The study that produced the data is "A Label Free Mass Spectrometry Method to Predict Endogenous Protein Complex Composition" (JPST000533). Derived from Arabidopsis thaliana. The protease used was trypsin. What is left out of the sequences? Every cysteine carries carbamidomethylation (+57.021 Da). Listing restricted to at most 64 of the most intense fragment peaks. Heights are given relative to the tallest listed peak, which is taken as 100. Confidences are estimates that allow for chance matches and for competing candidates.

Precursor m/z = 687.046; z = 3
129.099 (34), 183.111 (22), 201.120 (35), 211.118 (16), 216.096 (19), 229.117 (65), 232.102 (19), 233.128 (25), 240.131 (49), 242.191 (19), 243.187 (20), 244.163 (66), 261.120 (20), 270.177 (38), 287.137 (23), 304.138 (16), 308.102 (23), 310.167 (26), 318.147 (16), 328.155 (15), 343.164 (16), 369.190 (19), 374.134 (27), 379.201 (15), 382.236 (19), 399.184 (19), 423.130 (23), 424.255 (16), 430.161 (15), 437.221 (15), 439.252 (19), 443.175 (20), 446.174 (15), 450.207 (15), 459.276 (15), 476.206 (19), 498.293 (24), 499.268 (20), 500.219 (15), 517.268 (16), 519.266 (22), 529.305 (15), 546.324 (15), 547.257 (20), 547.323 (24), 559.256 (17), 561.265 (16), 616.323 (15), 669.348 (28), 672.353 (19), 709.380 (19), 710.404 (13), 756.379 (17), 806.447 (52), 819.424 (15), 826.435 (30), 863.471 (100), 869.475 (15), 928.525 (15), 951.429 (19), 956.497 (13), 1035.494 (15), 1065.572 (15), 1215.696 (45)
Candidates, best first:
  EVVSTEKAPAALGPYSQAIK	90%
Intensity explained: 31%; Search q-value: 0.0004; Species: Arabidopsis thaliana; Measured neutral mass: 2058.116 Da; Order not shown by the fragments: E1-V2, V3-A8, P9-L12, S16-K20
Fragment annotation:
129.099 34 unknown
183.111 22 unknown
201.120 35 a2
211.118 16 unknown
216.096 19 unknown
229.117 65 b2
232.102 19 unknown
233.128 25 unknown
240.131 49 unknown
242.191 19 unknown
243.187 20 unknown
244.163 66 unknown
261.120 20 unknown
270.177 38 unknown
287.137 23 internal-SQA
304.138 16 unknown
308.102 23 unknown
310.167 26 unknown
318.147 16 internal-GPY
328.155 15 unknown
343.164 16 unknown
369.190 19 unknown
374.134 27 unknown
379.201 15 unknown
382.236 19 unknown
399.184 19 unknown
423.130 23 unknown
424.255 16 unknown
430.161 15 unknown
437.221 15 unknown
439.252 19 unknown
443.175 20 unknown
446.174 15 unknown
450.207 15 unknown
459.276 15 unknown
476.206 19 unknown
498.293 24 unknown
499.268 20 unknown
500.219 15 unknown
517.268 16 unknown
519.266 22 unknown
529.305 15 y5-NH3
546.324 15 y5
547.257 20 internal-PYSQA
547.323 24 unknown
559.256 17 unknown
561.265 16 unknown
616.323 15 unknown
669.348 28 unknown
672.353 19 unknown
709.380 19 y6
710.404 13 unknown
756.379 17 b7-NH3
806.447 52 y7
819.424 15 unknown
826.435 30 b8-H2O
863.471 100 y8
869.475 15 unknown
928.525 15 unknown
951.429 19 unknown
956.497 13 unknown
1035.494 15 unknown
1065.572 15 b11-H2O
1215.696 45 y12